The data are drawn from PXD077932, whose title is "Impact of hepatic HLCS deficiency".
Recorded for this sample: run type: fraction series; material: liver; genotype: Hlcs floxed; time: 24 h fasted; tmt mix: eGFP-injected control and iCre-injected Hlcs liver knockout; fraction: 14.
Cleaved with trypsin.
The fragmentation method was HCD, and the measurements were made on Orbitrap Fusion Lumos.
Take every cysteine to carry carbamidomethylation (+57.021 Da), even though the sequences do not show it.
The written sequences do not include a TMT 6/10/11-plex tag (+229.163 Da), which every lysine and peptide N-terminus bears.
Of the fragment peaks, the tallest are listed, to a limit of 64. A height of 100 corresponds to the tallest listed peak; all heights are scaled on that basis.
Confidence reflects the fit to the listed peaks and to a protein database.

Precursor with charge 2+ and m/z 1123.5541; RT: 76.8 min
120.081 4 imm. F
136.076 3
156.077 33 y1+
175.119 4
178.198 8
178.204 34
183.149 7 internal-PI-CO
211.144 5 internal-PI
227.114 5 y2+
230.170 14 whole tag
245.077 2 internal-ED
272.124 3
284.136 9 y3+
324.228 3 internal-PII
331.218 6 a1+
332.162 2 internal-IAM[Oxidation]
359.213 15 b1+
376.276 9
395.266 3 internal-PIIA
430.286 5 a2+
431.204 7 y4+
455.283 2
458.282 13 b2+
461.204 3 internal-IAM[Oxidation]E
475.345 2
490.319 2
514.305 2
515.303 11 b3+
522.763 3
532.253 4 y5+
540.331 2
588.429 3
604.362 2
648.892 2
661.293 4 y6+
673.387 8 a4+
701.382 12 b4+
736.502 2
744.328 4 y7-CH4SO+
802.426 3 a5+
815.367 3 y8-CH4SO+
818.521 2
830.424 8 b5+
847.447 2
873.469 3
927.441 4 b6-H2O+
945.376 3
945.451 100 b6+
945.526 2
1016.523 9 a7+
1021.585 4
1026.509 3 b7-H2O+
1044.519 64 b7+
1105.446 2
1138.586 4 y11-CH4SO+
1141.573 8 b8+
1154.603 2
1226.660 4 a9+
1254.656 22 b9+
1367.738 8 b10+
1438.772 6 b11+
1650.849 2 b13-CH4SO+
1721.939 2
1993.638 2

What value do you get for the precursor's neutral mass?
By the relation M = (m/z − 1.00728) × 2, M is 2245.094 Da.

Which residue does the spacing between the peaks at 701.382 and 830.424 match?
The match is glutamate (E): gap 129.042, residue mass 129.043.

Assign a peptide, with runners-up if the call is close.
EVGWEDVPIIAM[Oxidation]ETFGAH
Estimated confidence: very strong, 99%

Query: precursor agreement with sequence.
With a calculated m/z of 1123.5537, the error comes to +0.4 ppm.

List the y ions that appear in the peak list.
y1, y2, y3, y4, y5 and y6.

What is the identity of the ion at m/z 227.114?
The m/z 227.114 peak is y2+, meaning the last 2 residues (AH), charge 1+.